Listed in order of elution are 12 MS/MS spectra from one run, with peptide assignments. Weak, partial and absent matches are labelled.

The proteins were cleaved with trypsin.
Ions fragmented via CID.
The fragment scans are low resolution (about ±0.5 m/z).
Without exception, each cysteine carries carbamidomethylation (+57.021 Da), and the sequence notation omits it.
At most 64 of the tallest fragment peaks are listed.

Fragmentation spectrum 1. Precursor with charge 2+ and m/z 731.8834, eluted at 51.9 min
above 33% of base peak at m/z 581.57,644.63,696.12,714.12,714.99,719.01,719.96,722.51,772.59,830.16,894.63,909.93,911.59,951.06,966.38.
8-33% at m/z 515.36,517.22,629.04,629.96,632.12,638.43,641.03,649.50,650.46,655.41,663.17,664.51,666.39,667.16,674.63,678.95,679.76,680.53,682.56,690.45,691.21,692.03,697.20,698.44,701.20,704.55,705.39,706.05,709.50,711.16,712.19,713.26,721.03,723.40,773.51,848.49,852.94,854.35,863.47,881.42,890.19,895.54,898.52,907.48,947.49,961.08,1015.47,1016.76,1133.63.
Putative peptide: SQIWVVEDGTVTK isolated at M+1 [30%]
Matched peaks:
ion	m/z
b4	515.36
b6	713.26
p-H2O^2	722.51
y8	848.49
y9	947.49
y10	1133.63

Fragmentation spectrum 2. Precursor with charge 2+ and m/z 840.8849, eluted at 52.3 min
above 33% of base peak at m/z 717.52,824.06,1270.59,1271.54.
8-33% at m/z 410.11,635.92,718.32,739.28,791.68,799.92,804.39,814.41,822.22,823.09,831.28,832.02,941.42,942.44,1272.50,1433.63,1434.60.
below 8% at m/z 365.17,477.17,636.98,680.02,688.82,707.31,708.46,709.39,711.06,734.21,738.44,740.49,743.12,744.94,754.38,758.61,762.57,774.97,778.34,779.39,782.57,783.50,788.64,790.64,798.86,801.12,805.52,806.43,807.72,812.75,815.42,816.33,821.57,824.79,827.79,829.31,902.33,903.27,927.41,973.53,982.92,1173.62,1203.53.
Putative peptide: VFYPTMYATESENK isolated at M+1 [99%]
Calculated monoisotopic mass: 1678.7549 Da
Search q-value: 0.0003
Matched peaks:
ion	m/z
b3	410.11
y4	477.17
y11^2	635.92
y6	707.31
y12^2	717.52
b6	739.28
y7	778.34
p-H2O^2	831.28
b7	902.33
y8	941.42
y8 M+1	942.44
b8	973.53
y10	1173.62
b10	1203.53
y11	1270.59
y11 M+1	1271.54
y12	1433.63
y12 M+1	1434.60

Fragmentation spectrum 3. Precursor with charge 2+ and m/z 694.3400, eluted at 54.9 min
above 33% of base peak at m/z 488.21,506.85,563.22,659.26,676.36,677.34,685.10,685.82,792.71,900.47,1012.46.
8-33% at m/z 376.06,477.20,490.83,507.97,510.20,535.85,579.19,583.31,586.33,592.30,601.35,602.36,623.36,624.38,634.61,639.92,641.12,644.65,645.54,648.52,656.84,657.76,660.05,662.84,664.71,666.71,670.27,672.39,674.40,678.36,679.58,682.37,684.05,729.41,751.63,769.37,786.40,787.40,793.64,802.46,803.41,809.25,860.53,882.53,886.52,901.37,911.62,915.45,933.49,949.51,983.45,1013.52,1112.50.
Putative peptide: FDLPEGGAIPN(deam)EK [98%]
Calculated monoisotopic mass: 1386.6667 Da
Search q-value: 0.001
Matched peaks:
ion	m/z
b3	376.06
y4	488.21
y10^2	506.85
y11^2	563.22
y5-H2O	583.31
y5	601.35
b6	659.26
y6	672.39
p-H2O^2	685.10
y7	729.41
b8-H2O or y8-NH3	769.37
y8	786.40
b8	787.40
b9	900.47
b9 M+1	901.37
y9	915.45
y10	1012.46
y10 M+1	1013.52
b11	1112.50

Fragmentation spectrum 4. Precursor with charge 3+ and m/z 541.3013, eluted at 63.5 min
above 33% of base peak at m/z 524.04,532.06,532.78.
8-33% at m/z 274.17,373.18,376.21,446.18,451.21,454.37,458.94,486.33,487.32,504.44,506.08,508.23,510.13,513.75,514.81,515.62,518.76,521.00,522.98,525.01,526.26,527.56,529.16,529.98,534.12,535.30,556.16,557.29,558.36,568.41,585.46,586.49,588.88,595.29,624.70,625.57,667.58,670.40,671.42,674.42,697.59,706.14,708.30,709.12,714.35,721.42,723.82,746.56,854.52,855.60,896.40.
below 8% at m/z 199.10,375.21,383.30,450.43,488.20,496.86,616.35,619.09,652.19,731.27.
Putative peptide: HLNELNWEVIVVR isolated at M+1 [99%]
Calculated monoisotopic mass: 1619.8784 Da
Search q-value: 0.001
Matched peaks:
ion	m/z
y2	274.17
y3	373.18
y7^2	451.21
b7^2	454.37
y4	486.33
y4 M+1	487.32
b8^2	518.76
b9^2 or y5-NH3	568.41
y5	585.46
b11^2	674.42
y6	714.35
b6	721.42

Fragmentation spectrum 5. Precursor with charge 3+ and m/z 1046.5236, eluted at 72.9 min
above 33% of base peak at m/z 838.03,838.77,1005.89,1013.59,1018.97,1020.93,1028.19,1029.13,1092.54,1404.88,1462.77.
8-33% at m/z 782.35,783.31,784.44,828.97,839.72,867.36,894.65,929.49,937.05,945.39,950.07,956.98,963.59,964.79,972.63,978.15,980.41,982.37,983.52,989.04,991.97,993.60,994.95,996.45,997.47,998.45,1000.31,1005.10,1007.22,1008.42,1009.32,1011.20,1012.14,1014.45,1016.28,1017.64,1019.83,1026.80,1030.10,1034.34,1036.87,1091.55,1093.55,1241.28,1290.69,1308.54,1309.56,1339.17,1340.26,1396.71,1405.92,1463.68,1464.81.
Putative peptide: VDDIAAAGITHVWLPPASQSVAEQGYMPGR isolated at M+1 [35%]
Matched peaks:
ion	m/z
b16^2 or y16-H2O^2	828.97
y16^2	838.03
y17^2	894.65
y9	1008.42
y29^3	1013.59
y23^2	1241.28
b27^2	1404.88
b14	1462.77
b14 M+1	1463.68

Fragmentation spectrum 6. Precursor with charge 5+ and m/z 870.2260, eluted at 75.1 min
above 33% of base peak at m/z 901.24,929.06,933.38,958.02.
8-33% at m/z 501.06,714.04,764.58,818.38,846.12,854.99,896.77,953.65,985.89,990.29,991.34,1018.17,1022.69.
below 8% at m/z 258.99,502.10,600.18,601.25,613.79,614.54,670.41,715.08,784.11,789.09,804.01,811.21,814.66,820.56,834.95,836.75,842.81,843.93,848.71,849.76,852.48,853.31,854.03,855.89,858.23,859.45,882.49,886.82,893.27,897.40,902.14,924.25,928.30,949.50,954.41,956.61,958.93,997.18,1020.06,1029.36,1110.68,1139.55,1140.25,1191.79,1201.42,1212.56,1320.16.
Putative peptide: EMEEVQGQSEEVIFDHLHATAFQYTSLGRPILGSADNVK isolated at M+1 [90%]
Calculated monoisotopic mass: 4345.0961 Da
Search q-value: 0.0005
Matched peaks:
ion	m/z
b4-H2O	501.06
b4-H2O M+1	502.10
b5-H2O	600.18
b5-H2O M+1	601.25
y14^2	714.04
y15^2	764.58
b14^2	818.38
y16^2	846.12
y26^3	953.65
a9	990.29
b9 or y28-H2O^3	1018.17

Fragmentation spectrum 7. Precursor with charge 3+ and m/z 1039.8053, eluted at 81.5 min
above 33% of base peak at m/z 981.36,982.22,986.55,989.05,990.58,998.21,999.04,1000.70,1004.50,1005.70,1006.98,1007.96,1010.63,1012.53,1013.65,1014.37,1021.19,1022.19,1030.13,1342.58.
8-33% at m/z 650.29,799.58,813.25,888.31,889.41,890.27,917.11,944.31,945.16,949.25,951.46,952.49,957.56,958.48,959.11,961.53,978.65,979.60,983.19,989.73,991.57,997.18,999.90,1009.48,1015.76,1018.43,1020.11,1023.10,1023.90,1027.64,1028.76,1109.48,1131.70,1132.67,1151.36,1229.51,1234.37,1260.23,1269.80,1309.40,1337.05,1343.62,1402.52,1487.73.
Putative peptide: ILGPDVQEVDYISWVCDQDAYACSGQK isolated at M+1 [80%]
Matched peaks:
ion	m/z
y6	650.29
y7	813.25
y15^2	888.31
y16^2	944.31
b9	951.46
b17-H2O^2	986.55
y10-H2O	1109.48
b11	1229.51
b21^2	1234.37
b22^2	1269.80
b12	1342.58
b12 M+1	1343.62
y12	1402.52

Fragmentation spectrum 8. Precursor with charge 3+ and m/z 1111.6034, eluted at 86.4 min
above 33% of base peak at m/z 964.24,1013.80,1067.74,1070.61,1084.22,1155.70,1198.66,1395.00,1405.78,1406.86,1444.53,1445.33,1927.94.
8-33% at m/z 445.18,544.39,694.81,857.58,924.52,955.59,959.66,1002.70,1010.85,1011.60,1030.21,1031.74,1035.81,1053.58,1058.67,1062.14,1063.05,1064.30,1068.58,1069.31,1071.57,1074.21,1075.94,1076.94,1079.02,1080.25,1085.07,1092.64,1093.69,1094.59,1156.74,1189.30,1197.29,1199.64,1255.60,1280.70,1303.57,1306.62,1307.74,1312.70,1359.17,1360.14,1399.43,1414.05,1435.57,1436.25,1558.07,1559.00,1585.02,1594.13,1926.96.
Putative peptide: GQVLHATVNDATVVPFVSGQLNNLELAVNLAK isolated at M+1 [65%]; GQVLHATVNDATVVPFVSGQLN(deam)NLELAVNLAK [10%]; GQVLHATVNDATVVPFVSGQLNN(deam)LELAVNLAK [10%]
Matched peaks (best match):
ion	m/z
y4	445.18
y5	544.39
y8	857.58
y18^2	964.24
b20^2 or y29-H2O^3	1010.85
y19^2	1013.80
b21-H2O^2	1058.67
b21^2	1067.74
y11	1198.66
y11 M+1	1199.64
b13	1306.62
b13 M+1	1307.74
b26^2	1359.17
b27^2	1395.00
y27^2	1399.43
b14	1405.78
b14 M+1	1406.86
b28^2	1444.53
b30^2	1558.07
y18	1926.96

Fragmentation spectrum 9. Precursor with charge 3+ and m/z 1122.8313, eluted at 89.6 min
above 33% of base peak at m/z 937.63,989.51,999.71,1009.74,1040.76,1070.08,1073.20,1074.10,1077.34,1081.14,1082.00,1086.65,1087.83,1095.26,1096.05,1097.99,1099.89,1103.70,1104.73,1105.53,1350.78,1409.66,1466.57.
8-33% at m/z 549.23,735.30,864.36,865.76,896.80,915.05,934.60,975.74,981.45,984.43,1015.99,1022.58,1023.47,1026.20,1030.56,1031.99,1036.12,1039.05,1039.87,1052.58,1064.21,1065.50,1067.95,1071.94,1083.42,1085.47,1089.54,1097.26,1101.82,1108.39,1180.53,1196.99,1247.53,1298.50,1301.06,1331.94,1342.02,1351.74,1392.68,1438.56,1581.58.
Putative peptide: GGFSGLFPDSSDPAYLFAASNQDSAQWCDVR isolated at M+1 [55%]
Matched peaks:
ion	m/z
y4	549.23
y5	735.30
y16^2 or y7	934.60
y17^2	1015.99
b11	1052.58
y19^2	1099.89
y10-NH3 or b13-NH3	1247.53
y24^2	1350.78

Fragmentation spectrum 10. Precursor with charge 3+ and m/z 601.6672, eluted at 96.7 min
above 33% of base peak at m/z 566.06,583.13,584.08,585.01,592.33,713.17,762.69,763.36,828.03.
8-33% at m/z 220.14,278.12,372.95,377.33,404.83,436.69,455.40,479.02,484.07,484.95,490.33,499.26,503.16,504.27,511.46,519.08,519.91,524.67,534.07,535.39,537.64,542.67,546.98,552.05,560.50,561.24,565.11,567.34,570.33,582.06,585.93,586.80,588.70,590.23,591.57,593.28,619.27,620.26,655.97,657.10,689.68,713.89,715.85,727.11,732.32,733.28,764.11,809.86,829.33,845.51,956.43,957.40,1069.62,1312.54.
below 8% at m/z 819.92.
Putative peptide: LAQDASLQELLEIVMK isolated at M+2 [99%]
Calculated monoisotopic mass: 1799.9703 Da
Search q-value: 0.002
Matched peaks:
ion	m/z
y2	278.12
y3	377.33
b9^2 or y8-H2O^2	479.02
y4	490.33
b5	499.26
b10^2	535.39
y9^2	552.05
b11-H2O^2	583.13
y5	619.27
b13^2	713.17
y6	732.32
b14^2	762.69
b15-NH3^2	819.92
b15^2	828.03
y7	845.51
b9	956.43
b9 M+1	957.40
b10	1069.62

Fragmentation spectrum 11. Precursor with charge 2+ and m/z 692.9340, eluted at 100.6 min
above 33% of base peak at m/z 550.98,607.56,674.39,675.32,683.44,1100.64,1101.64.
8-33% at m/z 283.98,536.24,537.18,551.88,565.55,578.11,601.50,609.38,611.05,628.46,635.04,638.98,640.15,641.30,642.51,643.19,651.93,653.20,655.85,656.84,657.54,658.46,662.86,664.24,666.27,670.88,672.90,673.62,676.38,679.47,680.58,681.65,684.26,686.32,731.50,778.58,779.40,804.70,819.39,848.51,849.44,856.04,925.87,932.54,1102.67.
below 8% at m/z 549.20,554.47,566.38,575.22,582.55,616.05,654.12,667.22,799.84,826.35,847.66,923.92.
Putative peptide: GIIPAIVLAFLEK isolated at M+1 [90%]
Calculated monoisotopic mass: 1382.8537 Da
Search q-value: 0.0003
Matched peaks:
ion	m/z
b3	283.98
y4	536.24
y4 M+1	537.18
y10^2	550.98
y11^2 or y5	607.56
b7 or y12^2	664.24
p-H2O^2	683.44
y7	819.39
b9	848.51
y8	932.54
y10	1100.64
y10 M+1	1101.64

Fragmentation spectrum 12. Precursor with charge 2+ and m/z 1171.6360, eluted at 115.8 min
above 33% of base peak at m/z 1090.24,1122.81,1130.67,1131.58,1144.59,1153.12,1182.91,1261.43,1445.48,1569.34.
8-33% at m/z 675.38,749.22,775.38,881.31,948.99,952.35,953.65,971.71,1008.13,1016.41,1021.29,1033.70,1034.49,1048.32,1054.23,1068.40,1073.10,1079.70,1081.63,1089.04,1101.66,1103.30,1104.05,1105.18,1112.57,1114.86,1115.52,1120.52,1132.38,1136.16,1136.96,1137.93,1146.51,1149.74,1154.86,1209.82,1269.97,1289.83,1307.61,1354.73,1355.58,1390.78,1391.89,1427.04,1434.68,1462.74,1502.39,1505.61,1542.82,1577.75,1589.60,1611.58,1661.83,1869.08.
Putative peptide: DALAPLVSLASSTVLEVAEQATR isolated at M+1 [50%]
Matched peaks:
ion	m/z
y6	675.38
y9	1016.41
y10	1115.52
b14-H2O	1307.61
y13	1390.78
y13 M+1	1391.89
y16	1661.83